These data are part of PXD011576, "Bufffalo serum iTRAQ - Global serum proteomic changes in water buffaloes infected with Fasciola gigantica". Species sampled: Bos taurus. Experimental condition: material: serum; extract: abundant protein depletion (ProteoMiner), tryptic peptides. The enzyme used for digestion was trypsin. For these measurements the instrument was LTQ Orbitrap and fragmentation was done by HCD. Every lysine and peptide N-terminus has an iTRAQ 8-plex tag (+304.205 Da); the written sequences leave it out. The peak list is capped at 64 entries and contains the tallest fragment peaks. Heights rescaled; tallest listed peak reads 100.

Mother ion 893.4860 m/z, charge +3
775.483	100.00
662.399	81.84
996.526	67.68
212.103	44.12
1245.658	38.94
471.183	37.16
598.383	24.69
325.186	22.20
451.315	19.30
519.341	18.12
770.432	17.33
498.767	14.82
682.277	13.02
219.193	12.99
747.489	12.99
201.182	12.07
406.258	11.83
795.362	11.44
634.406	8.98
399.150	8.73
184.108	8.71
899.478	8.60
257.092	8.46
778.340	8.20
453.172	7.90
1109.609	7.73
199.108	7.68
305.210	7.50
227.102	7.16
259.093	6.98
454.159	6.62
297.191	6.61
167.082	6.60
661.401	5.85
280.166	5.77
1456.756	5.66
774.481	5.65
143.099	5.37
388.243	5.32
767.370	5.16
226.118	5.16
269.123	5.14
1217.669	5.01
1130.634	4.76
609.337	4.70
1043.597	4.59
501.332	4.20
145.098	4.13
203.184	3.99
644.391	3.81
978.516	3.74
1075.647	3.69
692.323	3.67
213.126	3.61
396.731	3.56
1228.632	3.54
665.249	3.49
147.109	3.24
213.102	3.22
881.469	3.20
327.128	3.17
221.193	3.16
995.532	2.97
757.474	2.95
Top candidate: TLE[+14.0157]IPGNSDPNIIPEGDFK
Conf.: good
Modifications: methylation on E3
Formula: C106[13C]14H192N28[15N]2O38
Precursor mass error: -2.3 ppm
Precursor neutral mass: 2677.436 Da
Order not shown by the fragments: P5-N7, P10-N11, G16-D17
Identified fragments: {"775.483": "b4", "662.399": "b3", "996.526": "y6", "212.103": "int PN", "1245.658": "b9", "471.183": "int PGNSD", "598.383": "y2", "325.186": "int PNI", "451.315": "y1", "519.341": "b2", "770.432": "y4", "498.767": "y6 2+", "747.489": "a4", "406.258": "b1", "634.406": "a3", "399.150": "int PEGD", "184.108": "int PN-CO", "899.478": "y5", "1109.609": "y7", "199.108": "int PE-CO", "305.210": "intact tag", "227.102": "int PE", "1456.756": "b11", "269.123": "int PGN", "1217.669": "a9", "1130.634": "b8", "1043.597": "b7", "501.332": "b2-H2O", "644.391": "b3-H2O", "978.516": "y6-H2O", "1228.632": "b9-NH3", "881.469": "y5-H2O", "327.128": "int DPN", "757.474": "b4-H2O"}